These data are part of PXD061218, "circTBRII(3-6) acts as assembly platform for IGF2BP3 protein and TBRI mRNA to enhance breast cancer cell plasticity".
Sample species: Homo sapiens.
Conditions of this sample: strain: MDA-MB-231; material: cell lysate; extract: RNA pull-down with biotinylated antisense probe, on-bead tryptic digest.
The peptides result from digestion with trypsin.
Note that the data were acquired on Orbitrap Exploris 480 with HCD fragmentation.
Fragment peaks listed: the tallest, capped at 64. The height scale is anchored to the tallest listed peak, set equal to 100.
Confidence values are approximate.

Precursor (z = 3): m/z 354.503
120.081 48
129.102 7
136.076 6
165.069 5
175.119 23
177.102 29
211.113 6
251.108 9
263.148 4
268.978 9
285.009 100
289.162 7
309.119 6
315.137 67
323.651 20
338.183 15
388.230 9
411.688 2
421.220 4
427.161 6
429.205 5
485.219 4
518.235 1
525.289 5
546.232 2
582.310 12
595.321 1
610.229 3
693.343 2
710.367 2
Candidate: GFM(ox)QGHVNR
ID confidence: confident, 99%
Mods: oxidation on M3; Monoisotopic mass: 1060.4872 Da; Share of listed intensity explained: 35%; Bond coverage: 7 of 8; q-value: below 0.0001; Order taken from the database: G1-F2
Fragment ions: y1 (175.119); y2 (289.162); y3 (388.230); y4 (525.289); y4++ (263.148); y5 (582.310); y6 (710.367); y7++ (429.205); y6-NH3 (693.343); a2 (177.102); imm. F (120.081)